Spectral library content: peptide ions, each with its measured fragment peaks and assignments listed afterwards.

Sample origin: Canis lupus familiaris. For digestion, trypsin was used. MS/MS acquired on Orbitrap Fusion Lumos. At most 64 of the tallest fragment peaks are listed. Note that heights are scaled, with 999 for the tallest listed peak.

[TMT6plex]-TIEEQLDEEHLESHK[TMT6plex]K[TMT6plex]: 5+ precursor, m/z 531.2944
101.071[72] "imm Q";
102.055[222] "imm E";
110.071[222] "imm H";
173.149[64];
175.119[60];
181.145[55];
195.076[57];
197.129[80];
221.104[64];
230.170[492] "intact tag";
240.098[75];
245.077[82] "int(DE)";
248.180[95];
251.150[115] "int(HL)";
267.109[85] "int(EH)";
287.192[88];
303.222[98] "a1";
308.160[60];
331.218[698] "b1";
348.245[69];
372.265[107];
373.269[270];
376.276[247] "y1";
378.141[92];
400.274[59];
406.281[114];
416.307[233] "a2";
418.250[117];
426.290[74] "b2-H2O";
444.302[999] "b2";
483.184[77];
489.290[138] "y8+++";
511.179[126] "int(DEEH)";
522.342[79];
534.831[128] "y5-H2O++";
567.309[56];
573.344[984] "b3";
579.417[67];
596.268[73];
624.263[90];
645.022[83];
674.393[106] "a4";
702.387[429] "b4";
719.414[85];
733.533[109] "y2";
803.508[79];
830.446[173] "b5";
870.593[158] "y3";
906.577[72];
957.625[503] "y4";
1044.633[72];
1061.690[791];
1086.668[935] "y5";
1199.752[912] "y6";
1336.811[690] "y7";
1447.845[58] "y8-H2O";
1465.852[133] "y8";
1576.885[129] "y9-H2O";
1594.894[177] "y9";
1668.888[63];
1709.923[406] "y10";
1823.005[246] "y11";
1934.042[300] "y12-NH3";
2045.072[92]
Match probability: 0.99

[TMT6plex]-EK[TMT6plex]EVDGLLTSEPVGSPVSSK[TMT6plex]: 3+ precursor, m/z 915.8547
169.133[340] "int(PV-CO)";
173.149[45];
181.667[41];
197.128[142] "int(PV)";
217.082[43] "int(SE)";
224.103[50];
230.170[463] "intact tag";
235.505[39];
243.182[38];
254.149[81] "int(PVG)";
266.150[60] "int(SPV-H2O)";
284.160[41] "int(SPV)";
313.243[48];
323.171[59];
331.217[54] "a1";
341.182[159] "int(PVGS)";
361.692[41];
371.899[40];
373.734[66] "y5++";
376.276[300] "y1";
392.195[45];
423.260[119] "b3++";
458.795[44];
463.309[220] "y2";
466.707[61];
472.795[60] "b4++";
489.360[67];
508.712[47];
543.823[50] "y9++";
550.340[570] "y3";
587.863[52];
640.132[44];
649.410[137] "y4";
657.907[199];
746.462[879] "y5";
817.518[67] "a3";
833.495[120] "y6";
845.515[104] "b3";
876.011[54];
890.517[496] "y7";
904.500[60];
944.586[59] "b4";
989.583[115] "y8";
1059.610[961] "b5";
1068.632[73] "y9-H2O";
1086.636[412] "y9";
1116.633[756] "b6";
1201.719[711] "a7";
1229.716[999] "b7";
1236.083[47];
1301.260[48];
1302.722[45] "y11";
1342.799[634] "b8";
1399.833[61];
1425.838[280] "b9-H2O";
1443.848[181] "b9";
1494.866[80];
1512.869[288] "b10-H2O";
1529.612[61];
1530.880[129] "b10";
1631.929[67] "a11";
1641.908[186] "b11-H2O";
1659.920[299] "b11";
1706.585[53]
Match probability: 0.99